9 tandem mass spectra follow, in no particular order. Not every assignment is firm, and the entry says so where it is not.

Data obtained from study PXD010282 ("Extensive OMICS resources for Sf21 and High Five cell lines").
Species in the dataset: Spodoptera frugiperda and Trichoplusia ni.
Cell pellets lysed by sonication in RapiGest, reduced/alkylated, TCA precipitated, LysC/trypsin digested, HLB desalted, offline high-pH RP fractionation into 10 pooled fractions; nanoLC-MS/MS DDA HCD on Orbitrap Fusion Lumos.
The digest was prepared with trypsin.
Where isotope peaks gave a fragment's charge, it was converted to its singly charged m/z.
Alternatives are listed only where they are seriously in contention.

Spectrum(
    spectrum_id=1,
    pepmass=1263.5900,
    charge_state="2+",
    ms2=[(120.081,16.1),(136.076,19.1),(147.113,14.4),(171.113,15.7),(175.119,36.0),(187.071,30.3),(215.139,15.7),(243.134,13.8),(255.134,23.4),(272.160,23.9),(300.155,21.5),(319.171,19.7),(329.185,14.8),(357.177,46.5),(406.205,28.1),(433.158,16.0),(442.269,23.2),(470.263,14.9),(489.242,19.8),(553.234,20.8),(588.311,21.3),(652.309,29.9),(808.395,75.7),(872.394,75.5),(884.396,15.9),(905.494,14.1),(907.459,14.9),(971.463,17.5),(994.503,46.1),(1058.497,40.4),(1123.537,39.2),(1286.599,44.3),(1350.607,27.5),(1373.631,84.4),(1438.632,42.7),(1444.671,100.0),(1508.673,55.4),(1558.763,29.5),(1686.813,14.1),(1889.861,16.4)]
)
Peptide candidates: {"GEIGLTSDEIASYESVGYVM(ox)SGSR isolated at M+3": "high, 99%"}
Ions assigned: 136.076 [imm Y], 171.113 [internal-IG], 175.119 [y1], 187.071 [b2], 215.139 [internal-LT], 243.134 [internal-EI], 272.160 [a3], 300.155 [b3], 319.171 [y3], 357.177 [b4], 406.205 [y4], 433.158 [internal-TSDE], 442.269 [a5], 470.263 [b5], 489.242 [y5-64], 588.311 [y6-64], 652.309 [y6], 808.395 [y8-64], 872.394 [y8], 884.396 [b9-18], 907.459 [y9-64], 971.463 [y9], 994.503 [y10-64], 1058.497 [y10], 1123.537 [y11-64], 1286.599 [y12-64], 1350.607 [y12], 1373.631 [y13-64], 1444.671 [y14-64], 1508.673 [y14]

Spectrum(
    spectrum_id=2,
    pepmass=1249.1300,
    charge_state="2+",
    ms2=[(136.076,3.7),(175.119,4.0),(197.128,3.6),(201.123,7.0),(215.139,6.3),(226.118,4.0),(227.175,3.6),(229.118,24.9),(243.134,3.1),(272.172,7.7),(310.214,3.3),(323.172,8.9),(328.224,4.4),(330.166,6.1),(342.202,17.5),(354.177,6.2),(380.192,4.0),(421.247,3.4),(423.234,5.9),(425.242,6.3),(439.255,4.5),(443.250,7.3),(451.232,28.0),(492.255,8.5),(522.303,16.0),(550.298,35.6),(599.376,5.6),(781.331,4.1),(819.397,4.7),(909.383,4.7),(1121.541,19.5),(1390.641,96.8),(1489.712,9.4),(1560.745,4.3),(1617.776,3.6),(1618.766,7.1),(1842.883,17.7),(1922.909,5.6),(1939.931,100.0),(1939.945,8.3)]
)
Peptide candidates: {"VEILTPPQGAVPGDLVEC(cam)EGYPR isolated at M+1": "medium, 80%", "VEITLPPQGAVPGDLVEC(cam)EGYPR isolated at M+1": "very low, 5%"}
Two adjacent residues could be the other way round.
Ions assigned, assuming the first: 136.076 [imm Y], 175.119 [y1], 201.123 [a2], 229.118 [b2], 272.172 [y2], 342.202 [b3], 492.255 [y4], 781.331 [y6], 1618.766 [y15], 1922.909 [y18-18]

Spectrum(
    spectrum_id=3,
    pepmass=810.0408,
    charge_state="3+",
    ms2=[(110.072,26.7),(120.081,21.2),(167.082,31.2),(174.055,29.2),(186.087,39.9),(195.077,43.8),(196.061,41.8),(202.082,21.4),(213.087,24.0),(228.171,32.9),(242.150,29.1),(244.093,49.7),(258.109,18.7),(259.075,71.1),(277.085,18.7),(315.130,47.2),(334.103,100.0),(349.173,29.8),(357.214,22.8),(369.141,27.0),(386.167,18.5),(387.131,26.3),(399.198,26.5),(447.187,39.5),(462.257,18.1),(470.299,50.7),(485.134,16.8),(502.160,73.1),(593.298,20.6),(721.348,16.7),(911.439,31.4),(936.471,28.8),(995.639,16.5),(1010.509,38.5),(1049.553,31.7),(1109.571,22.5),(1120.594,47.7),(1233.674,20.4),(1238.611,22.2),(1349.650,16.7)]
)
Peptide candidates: {"EM(ox)QDVESNLQEVVFDHLHATA": "fairly high, 90%"}
Ions assigned: 110.072 [imm H], 120.081 [imm F], 213.087 [b2-64], 259.075 [b2-18], 277.085 [b2], 387.131 [b3-18], 399.198 [y4], 502.160 [b4-18], 911.439 [y8], 1010.509 [y9], 1109.571 [y10], 1238.611 [y11], 1349.650 [y12-17]

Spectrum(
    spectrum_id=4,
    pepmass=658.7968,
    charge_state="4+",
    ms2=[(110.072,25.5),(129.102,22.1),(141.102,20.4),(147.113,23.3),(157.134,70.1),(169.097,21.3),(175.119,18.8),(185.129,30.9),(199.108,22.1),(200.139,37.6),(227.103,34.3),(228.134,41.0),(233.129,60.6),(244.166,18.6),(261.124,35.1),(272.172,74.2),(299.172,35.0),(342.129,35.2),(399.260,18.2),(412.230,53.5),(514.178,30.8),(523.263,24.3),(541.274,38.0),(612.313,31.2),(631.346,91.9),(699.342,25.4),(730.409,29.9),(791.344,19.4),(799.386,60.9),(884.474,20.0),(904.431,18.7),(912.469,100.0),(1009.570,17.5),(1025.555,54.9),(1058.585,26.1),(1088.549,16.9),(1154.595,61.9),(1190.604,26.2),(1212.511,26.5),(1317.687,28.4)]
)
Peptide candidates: {"LQHHDPALLEPAPEDGDSAEAS(ph)PR": "fairly high, 90%"}
Ions assigned: 110.072 [imm H], 175.119 [y1], 272.172 [y2], 342.129 [internal-PED], 412.230 [y4-98], 514.178 [internal-PEDGD], 541.274 [y5-98], 612.313 [y6-98], 699.342 [y7-98], 799.386 [b7], 884.474 [a8], 912.469 [b8], 1025.555 [b9], 1154.595 [b10], 1212.511 [y12-98]

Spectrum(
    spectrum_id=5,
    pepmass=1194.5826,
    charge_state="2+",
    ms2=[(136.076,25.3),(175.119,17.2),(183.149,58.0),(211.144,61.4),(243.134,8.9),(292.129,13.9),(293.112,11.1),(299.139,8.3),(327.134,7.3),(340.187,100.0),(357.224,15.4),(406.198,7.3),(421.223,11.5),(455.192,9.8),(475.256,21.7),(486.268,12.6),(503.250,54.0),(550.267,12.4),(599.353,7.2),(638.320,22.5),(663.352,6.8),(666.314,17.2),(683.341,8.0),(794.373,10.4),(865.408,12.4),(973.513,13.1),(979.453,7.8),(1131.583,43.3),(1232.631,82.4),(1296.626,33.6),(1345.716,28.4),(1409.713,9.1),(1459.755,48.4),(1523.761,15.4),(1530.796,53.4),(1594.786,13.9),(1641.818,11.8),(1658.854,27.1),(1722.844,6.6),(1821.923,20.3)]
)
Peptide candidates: {"PLEYYQANITGTC(cam)TLLEVM(ox)R": "high, 99%"}
Ions assigned: 136.076 [imm Y], 175.119 [y1], 183.149 [a2], 211.144 [b2], 243.134 [internal-LE], 292.129 [internal-YQ], 293.112 [internal-EY], 299.139 [internal-YY-28], 327.134 [internal-YY], 340.187 [b3], 357.224 [y3-64], 406.198 [internal-LEY], 421.223 [y3], 455.192 [internal-YYQ], 475.256 [a4], 486.268 [y4-64], 503.250 [b4], 550.267 [y4], 599.353 [y5-64], 638.320 [a5], 663.352 [y5], 666.314 [b5], 794.373 [b6], 865.408 [b7], 973.513 [y8-64], 979.453 [b8], 1131.583 [y10-64], 1232.631 [y11-64], 1296.626 [y11], 1345.716 [y12-64], 1409.713 [y12], 1459.755 [y13-64], 1523.761 [y13], 1530.796 [y14-64], 1594.786 [y14], 1658.854 [y15-64], 1722.844 [y15], 1821.923 [y16-64]

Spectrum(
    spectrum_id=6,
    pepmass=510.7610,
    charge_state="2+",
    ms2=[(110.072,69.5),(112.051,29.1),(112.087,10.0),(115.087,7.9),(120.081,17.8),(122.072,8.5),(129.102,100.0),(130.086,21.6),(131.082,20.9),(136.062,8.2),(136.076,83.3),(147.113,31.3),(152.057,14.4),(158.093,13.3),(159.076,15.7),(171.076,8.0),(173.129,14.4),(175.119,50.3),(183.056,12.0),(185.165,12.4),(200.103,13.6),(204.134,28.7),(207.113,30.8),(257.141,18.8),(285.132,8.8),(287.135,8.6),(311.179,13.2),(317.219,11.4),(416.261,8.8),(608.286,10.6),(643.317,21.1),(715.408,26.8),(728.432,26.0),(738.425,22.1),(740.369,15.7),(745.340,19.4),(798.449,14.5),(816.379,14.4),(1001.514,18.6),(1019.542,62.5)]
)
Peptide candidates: {"ASM(ox)GNLNIGK": "high, 99%"}
Ions assigned: 129.102 [y1-18], 130.086 [y1-17], 131.082 [a2], 147.113 [y1], 159.076 [b2], 204.134 [y2], 317.219 [y3], 715.408 [y7], 798.449 [y8-64]

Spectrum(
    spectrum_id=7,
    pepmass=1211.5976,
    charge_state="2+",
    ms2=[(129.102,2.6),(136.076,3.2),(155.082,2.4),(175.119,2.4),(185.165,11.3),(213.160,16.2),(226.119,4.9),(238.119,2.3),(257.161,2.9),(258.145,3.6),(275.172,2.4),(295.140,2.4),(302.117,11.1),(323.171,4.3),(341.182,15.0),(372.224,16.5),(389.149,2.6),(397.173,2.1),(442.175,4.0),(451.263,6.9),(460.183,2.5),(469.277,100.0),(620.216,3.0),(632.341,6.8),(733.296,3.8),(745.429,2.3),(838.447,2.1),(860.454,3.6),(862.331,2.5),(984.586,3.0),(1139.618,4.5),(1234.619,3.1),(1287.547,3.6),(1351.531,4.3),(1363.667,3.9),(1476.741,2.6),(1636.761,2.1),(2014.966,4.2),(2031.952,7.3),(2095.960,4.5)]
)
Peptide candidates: {"VILPGM(ox)SAC(cam)IEC(cam)TLDLYPPQK isolated at M+1": "medium, 75%", "VILP(ox)GMSAC(cam)IEC(cam)TLDLYPPQK isolated at M+1": "very low, 20%"}
Same sequence; the site is what is uncertain.
Ions assigned, assuming the first: 129.102 [y1-18], 136.076 [imm Y], 155.082 [internal-PG], 185.165 [a2], 213.160 [b2], 226.119 [internal-PQ], 257.161 [y2-18], 258.145 [y2-17], 275.172 [y2], 302.117 [internal-PGM(ox)], 323.171 [internal-PPQ], 372.224 [y3], 389.149 [internal-PGM(ox)S], 460.183 [internal-PGM(ox)SA], 469.277 [y4], 620.216 [internal-PGM(ox)SAC(cam)], 632.341 [y5], 745.429 [y6], 860.454 [y7], 1234.619 [y10], 1363.667 [y11], 1476.741 [y12], 1636.761 [y13], 2031.952 [b18-18], 2095.960 [y18]

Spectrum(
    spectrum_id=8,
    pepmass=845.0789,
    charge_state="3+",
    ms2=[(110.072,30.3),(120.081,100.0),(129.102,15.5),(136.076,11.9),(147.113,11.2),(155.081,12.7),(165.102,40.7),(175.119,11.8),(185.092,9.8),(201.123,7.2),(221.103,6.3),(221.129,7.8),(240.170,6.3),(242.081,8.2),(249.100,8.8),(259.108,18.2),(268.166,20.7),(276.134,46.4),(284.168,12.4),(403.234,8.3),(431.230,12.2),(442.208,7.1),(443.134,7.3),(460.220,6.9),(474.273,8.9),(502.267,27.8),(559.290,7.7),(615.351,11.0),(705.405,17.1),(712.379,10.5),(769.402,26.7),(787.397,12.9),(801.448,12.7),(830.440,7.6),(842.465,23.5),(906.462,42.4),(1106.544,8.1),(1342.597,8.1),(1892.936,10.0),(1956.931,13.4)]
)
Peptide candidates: {"FQTTVPGIYAIGDC(triox)IHGPM(ox)LAHK": "very low, 35%"}
Ions assigned: 110.072 [imm H], 120.081 [imm F], 129.102 [y1-18], 136.076 [imm Y], 147.113 [y1], 155.081 [internal-PG], 201.123 [internal-TV], 259.108 [b2-17], 268.166 [internal-PGI], 276.134 [b2], 284.168 [y2], 431.230 [internal-PGIY], 460.220 [b4-18], 502.267 [internal-PGIYA], 559.290 [b5-18], 615.351 [internal-PGIYAI], 705.405 [y7-64], 712.379 [y6], 769.402 [y7], 842.465 [y8-64], 906.462 [y8], 1106.544 [y10-64], 1342.597 [y12], 1892.936 [y18-64], 1956.931 [y18]

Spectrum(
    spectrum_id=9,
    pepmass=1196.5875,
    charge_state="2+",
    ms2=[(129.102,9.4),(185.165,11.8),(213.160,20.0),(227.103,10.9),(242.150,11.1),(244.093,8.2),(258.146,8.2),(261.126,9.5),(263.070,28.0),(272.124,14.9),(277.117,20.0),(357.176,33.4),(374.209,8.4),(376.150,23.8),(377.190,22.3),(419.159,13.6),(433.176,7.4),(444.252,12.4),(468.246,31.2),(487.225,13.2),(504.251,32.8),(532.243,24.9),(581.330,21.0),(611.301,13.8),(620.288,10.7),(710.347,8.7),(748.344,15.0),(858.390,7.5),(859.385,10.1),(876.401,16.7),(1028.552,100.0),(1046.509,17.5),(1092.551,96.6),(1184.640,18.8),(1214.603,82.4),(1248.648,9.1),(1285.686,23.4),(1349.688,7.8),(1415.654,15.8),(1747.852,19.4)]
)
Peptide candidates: {"GVDM(ox)LITTLW(diox)PAGIQQDETQK": "low, 40%"}
Ions assigned: 129.102 [a2], 242.150 [internal-AGI], 258.146 [y2-17], 272.124 [b3], 374.209 [internal-M(ox)LI], 376.150 [internal-DM(ox)L], 419.159 [b4], 468.246 [b5-64], 504.251 [a5], 532.243 [b5], 581.330 [b6-64], 620.288 [y5], 748.344 [y6], 858.390 [y7-18], 859.385 [y7-17], 876.401 [y7], 1046.509 [y9], 1214.603 [y11], 1415.654 [y12-17], 1747.852 [y15]